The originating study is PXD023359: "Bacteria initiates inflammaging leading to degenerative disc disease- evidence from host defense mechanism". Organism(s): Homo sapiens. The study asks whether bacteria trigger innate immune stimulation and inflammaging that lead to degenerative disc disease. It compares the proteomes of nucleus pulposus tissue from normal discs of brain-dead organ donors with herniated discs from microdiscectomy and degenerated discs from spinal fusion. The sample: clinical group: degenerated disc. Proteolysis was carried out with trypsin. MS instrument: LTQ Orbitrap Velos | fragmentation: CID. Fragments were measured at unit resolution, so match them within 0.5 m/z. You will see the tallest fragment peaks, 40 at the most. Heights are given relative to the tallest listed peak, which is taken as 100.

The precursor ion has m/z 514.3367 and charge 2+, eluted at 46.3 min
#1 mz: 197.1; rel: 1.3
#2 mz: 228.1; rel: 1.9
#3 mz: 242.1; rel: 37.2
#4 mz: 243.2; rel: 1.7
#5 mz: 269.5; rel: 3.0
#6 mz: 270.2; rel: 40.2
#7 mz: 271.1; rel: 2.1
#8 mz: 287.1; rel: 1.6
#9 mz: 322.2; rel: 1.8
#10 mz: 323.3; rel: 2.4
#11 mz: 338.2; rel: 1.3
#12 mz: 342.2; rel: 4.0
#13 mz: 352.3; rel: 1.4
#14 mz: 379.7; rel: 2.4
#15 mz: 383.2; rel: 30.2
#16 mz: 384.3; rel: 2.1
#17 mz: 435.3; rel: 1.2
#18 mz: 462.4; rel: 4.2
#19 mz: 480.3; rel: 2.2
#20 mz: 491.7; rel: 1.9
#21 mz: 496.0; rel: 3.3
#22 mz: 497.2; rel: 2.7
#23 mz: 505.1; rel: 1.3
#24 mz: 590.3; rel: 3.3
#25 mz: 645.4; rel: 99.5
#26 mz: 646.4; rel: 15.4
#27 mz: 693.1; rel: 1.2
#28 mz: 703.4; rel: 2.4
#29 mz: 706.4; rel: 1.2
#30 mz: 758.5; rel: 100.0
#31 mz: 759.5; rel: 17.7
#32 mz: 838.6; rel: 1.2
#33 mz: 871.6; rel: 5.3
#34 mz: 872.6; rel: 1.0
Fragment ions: 242.1 = a_2, 270.2 = b_2, 322.2 = y_2, 323.3 = y_5^2, 379.7 = y_6^2, 383.2 = b_3, 384.3 = b_3 isotope, 435.3 = y_3, 462.4 = b_4-H2O, 480.3 = b_4, 645.4 = y_5, 646.4 = y_5 isotope, 706.4 = b_6, 758.5 = y_6, 759.5 = y_6 isotope, 871.6 = y_7, 872.6 = y_7 isotope
Rank 1: [Carbamidomethyl]-VLLPLIFR, probability 80%